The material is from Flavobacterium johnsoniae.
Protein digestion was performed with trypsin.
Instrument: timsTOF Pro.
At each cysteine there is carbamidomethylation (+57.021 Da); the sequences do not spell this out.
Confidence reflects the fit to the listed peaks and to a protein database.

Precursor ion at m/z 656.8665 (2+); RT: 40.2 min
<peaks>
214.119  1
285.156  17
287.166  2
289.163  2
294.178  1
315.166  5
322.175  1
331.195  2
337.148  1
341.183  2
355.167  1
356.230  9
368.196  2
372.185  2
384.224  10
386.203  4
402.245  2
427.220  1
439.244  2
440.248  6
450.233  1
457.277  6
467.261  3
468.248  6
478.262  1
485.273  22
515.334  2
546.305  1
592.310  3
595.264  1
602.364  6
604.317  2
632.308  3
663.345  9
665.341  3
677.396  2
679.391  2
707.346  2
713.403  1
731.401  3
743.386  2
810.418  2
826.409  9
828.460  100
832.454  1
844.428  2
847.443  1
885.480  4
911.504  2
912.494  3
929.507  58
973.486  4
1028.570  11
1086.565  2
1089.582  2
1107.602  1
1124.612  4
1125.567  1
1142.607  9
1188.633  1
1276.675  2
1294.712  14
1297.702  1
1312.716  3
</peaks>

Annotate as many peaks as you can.
289.163 y3 +GGR | 402.245 y4 +I | 515.334 y5 +L | 602.364 y6 +S | 731.401 y7 +E | 828.460 y8 +P | 929.507 y9 +T | 1028.570 y10 +V | 1142.607 y11 +N | 285.156 b3 +GIN | 384.224 b4 +V | 485.273 b5 +T | 713.403 y7-H2O | 911.504 y9-H2O | 1124.612 y11-H2O | 467.261 b5-H2O | 468.248 b5-NH3 | 356.230 a4 | 457.277 a5 | 1312.716 p | 214.119 NV internal | 315.166 NVT internal | 427.220 VTPE internal

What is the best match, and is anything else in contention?
GINVTPESLIGGR
Reliability: almost certain, 99%

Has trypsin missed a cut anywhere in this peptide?
There are none.

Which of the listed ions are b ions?
b3, b4 and b5.

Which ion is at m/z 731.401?
Assignment for m/z 731.401: y7, i.e. the last 7 residues (ESLIGGR), charge 1+.